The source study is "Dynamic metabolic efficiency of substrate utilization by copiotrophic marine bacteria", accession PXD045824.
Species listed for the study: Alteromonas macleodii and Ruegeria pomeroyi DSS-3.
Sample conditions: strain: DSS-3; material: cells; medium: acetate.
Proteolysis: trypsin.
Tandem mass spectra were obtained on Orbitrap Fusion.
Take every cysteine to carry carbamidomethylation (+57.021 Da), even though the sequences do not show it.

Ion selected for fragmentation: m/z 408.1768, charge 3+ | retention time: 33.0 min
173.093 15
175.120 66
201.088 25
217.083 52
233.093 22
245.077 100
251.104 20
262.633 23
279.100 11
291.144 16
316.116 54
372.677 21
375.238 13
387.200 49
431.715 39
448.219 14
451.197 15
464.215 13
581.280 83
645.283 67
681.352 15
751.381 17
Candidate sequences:
#1 YDEAVGHM(ox)ER	99%
Chemical formula: C50H75N15O19S
Matched intensity: 53%
Backbone bonds with an ion: 5 of 9
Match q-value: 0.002
Protein: TPR domain protein (SPO0317, Q5LX99)
Location: 523-532
Protein's organism: Ruegeria pomeroyi
Neutral mass: 1221.509 Da
Order taken from the database: Y1-D2, E3-A4, G6-H7, M8-E9
Assignments:
581.280: y5-CH4SO
645.283: y5
175.120: y1
316.116: internal DEA
387.200: y3-CH4SO
372.677: y6++
251.104: a2
451.197: y3
464.215: y8-NH3++
279.100: b2